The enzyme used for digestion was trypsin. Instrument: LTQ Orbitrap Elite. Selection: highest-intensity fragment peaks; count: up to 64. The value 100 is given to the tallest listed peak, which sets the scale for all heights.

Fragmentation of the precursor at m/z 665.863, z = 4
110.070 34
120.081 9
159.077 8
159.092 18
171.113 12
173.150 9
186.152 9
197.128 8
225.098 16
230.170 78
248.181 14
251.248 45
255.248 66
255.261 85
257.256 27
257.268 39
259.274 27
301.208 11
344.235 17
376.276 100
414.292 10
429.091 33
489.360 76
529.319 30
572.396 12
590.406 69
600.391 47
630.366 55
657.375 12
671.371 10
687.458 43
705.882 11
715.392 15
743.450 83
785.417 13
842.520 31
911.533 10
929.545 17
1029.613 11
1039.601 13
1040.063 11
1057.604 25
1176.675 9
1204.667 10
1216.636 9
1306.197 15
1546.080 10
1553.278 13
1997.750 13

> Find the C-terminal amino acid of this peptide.
The residue is lysine (K).

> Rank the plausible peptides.
[+229.1629]-AIDTLVSQFHSASADNSPTLK[+229.1629], probability 0.99

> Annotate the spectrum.
376.276: y1
489.360: y2
590.406: y3
687.458: y4
344.235: y4²⁺
301.208: b1
414.292: b2
529.319: b3
630.366: b4
743.450: b5
842.520: b6
929.545: b7
1057.604: b8
1204.667: b9
671.371: b10²⁺
572.396: y3-H2O
911.533: b7-H2O
1039.601: b8-H2O
705.882: b11-H2O²⁺
785.417: b13-NH3²⁺
1029.613: a8
1176.675: a9
159.077: int SA
225.098: int HS
110.070: imm(H)
120.081: imm(F)
230.170: whole tag

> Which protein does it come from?
Protein S100-A14-like (A0A3Q2EJB7), residues 10 to 30.